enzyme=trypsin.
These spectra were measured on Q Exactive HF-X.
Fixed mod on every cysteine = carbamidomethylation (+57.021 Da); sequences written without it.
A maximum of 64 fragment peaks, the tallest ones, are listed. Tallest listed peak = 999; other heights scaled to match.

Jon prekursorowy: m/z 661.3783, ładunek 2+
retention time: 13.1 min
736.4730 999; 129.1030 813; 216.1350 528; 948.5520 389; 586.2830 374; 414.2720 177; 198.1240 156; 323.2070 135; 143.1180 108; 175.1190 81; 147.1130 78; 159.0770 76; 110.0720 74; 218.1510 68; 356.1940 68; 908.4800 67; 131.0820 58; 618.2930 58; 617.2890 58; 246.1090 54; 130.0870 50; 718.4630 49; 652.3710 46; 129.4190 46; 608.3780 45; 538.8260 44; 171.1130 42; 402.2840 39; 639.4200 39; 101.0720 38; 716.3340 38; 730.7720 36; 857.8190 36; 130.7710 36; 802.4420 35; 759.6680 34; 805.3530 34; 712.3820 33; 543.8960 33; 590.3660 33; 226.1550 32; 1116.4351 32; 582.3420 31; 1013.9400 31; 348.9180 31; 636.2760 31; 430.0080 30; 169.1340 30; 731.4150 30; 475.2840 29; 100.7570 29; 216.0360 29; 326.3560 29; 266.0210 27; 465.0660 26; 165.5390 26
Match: SASKPDPPKPVAK
How sure: 99%
Theoretical neutral mass: 1320.7402 Da; Precursor mass error: +1.4 ppm; Share of listed intensity explained: 79%; Bond coverage: 8 of 12; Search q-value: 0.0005; Measured neutral mass: 1320.742 Da; Stretches of unproven order: S1-A2, P5-D6, P8-K9, P10-V11
Annotated peaks: 147.11: y1 +K, 218.15: y2 +A, 414.27: y4 +PV, 639.42: y6 +PK, 736.47: y7 +P, 948.55: y9 +PD, 538.83: y10^2 +K, 582.34: y11^2 +S, 159.08: b2 +SA, 246.11: b3 +S, 586.28: b6 +KPD, 908.48: b9 +PPK, 129.10: y1-18, 130.09: y1-17, 356.19: b4-18, 131.08: a2, 652.37: p-18^2, 143.12: internal VA-28, 171.11: internal VA, 198.12: internal SK-18, 216.14: internal SK, 226.16: internal KP, 323.21: internal PPK, 590.37: internal PPKPVA